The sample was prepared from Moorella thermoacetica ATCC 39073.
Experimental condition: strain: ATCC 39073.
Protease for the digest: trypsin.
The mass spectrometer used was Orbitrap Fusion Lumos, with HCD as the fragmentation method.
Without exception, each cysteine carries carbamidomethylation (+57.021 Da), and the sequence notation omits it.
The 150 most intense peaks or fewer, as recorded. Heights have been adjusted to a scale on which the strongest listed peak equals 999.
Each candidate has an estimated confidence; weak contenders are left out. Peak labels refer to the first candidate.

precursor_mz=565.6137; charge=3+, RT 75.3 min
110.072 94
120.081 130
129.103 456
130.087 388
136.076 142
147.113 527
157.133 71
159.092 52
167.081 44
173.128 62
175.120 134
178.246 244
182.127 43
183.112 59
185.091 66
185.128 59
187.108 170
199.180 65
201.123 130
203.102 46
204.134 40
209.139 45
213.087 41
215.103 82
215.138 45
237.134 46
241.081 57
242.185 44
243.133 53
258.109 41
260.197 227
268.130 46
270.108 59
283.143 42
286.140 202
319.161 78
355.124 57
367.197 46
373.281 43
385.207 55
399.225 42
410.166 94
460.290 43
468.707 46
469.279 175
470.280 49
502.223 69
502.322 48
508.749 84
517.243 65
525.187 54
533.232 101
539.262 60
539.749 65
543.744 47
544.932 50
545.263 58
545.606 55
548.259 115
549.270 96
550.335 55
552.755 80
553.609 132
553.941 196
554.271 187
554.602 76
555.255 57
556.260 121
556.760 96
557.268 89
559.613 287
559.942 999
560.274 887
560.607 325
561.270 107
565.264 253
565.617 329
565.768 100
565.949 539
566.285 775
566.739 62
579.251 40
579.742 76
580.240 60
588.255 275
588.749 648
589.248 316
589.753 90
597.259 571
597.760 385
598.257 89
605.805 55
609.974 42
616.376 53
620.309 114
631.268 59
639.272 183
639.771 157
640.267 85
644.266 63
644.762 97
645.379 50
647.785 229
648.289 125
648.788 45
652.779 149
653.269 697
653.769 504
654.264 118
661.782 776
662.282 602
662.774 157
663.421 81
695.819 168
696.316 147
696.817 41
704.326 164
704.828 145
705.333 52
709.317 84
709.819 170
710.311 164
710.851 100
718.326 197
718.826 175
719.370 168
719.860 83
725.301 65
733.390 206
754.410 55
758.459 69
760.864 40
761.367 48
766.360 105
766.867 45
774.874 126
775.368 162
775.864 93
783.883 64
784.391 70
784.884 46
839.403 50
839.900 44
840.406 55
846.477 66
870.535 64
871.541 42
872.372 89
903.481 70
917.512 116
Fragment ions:
129.10  y1-H2O
130.09  y1-NH3
147.11  y1
241.08  b2-NH3
242.19  y2-H2O
258.11  b2
260.20  y2
355.12  b3-NH3
373.28  y3
502.32  y4
549.27  y10++
559.61  prec-H2O+++
559.94  prec-NH3+++
560.27  prec-NH3+++ isotope
560.61  prec-NH3+++ 2nd isotope
565.62  prec+++
565.95  prec+++ isotope
566.29  prec+++ 2nd isotope
605.81  y11++
710.85  y13-NH3++
719.37  y13++
774.87  y14-H2O++
775.37  y14-NH3++
775.86  y14-NH3++ isotope
783.88  y14++
784.39  y14++ isotope
ID: QENLIIGNGTDEILK with a calcium ion in place of two protons (+37.947 Da); the site is not settled [0.90]
Measured neutral mass: 1693.819 Da